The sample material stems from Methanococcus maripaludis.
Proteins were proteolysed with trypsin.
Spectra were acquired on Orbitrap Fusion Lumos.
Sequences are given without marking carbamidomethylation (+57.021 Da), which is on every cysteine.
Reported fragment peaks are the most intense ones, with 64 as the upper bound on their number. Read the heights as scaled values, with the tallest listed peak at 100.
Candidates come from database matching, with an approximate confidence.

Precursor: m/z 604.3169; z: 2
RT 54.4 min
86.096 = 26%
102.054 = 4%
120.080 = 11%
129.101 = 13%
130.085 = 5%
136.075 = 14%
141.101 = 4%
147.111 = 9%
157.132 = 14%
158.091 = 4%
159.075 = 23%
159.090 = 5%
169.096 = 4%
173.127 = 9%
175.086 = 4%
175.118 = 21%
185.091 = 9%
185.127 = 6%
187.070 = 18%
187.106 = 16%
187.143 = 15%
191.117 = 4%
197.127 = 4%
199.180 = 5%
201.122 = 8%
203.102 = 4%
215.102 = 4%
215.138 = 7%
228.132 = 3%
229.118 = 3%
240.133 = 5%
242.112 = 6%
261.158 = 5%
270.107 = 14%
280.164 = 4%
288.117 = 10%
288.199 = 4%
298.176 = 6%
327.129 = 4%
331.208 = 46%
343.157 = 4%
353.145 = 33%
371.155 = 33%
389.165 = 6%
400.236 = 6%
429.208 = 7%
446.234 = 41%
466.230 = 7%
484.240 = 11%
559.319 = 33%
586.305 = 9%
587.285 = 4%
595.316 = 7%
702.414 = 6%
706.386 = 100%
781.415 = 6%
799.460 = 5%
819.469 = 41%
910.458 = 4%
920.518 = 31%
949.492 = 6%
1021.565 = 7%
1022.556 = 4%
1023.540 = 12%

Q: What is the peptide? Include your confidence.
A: DATTIFLDGVR (99%)

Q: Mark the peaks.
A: 706.386 = y6, 331.208 = y3, 819.469 = y7, 446.234 = y4, 559.319 = y5, 371.155 = b4-H2O, 920.518 = y8, 86.096 = imm L/I, 159.075 = a2, 175.118 = y1, 187.070 = b2, 187.143 = int(TI-CO), 270.107 = b3-H2O, 484.240 = b5-H2O, 120.080 = imm F, 288.117 = b3, 185.091 = int(TT-H2O), 201.122 = int(LD-CO), 595.316 = prec-H2O 2+, 1021.565 = y9, 215.138 = int(TI), 429.208 = y4-NH3, 389.165 = b4, 261.158 = int(IF), 203.102 = int(TT), 197.127 = int(TI-H2O), 280.164 = y5 2+, 158.091 = y1-NH3, 229.118 = int(LD)

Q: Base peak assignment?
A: The ion at m/z 706.386 is y6, corresponding to the last 6 residues (FLDGVR), charge 1+.

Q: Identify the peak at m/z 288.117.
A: What appears at m/z 288.117 is b3, namely the first 3 residues (DAT), charge 1+.

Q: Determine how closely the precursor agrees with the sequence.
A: We calculate m/z 604.3195, so the error is -4.3 ppm.

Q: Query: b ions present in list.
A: b2, b3 and b4.